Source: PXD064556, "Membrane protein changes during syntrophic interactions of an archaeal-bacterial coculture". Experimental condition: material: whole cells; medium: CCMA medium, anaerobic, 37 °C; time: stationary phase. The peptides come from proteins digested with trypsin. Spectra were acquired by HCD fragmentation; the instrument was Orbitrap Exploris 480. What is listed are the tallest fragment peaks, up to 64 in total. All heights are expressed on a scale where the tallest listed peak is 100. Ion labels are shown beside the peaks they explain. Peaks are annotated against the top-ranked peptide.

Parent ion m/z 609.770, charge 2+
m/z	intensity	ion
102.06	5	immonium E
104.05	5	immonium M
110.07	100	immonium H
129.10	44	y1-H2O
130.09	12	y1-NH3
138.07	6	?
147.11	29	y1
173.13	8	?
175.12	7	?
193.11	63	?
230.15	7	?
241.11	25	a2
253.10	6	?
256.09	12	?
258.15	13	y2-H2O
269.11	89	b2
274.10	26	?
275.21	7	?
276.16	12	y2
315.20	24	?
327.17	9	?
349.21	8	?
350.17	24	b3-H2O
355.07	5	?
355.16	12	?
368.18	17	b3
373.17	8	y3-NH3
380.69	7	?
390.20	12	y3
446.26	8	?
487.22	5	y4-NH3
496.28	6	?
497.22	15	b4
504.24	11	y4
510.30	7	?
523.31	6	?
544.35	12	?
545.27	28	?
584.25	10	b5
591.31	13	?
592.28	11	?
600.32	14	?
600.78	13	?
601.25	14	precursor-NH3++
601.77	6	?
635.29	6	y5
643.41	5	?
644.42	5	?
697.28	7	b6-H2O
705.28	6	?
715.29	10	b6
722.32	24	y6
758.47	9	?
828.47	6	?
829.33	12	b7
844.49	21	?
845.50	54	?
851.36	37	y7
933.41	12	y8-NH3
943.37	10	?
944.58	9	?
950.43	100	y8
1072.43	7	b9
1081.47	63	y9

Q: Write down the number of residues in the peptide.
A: It has 10 residues.

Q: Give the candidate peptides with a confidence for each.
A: HMVESMNNEK
How sure: high, 99%
Probable second peptide in the scan: GDTVSNVTKPAK/2 at m/z 608.83, with b3 274.10, y3 315.20, y5 544.35, y6 643.41, y8 844.49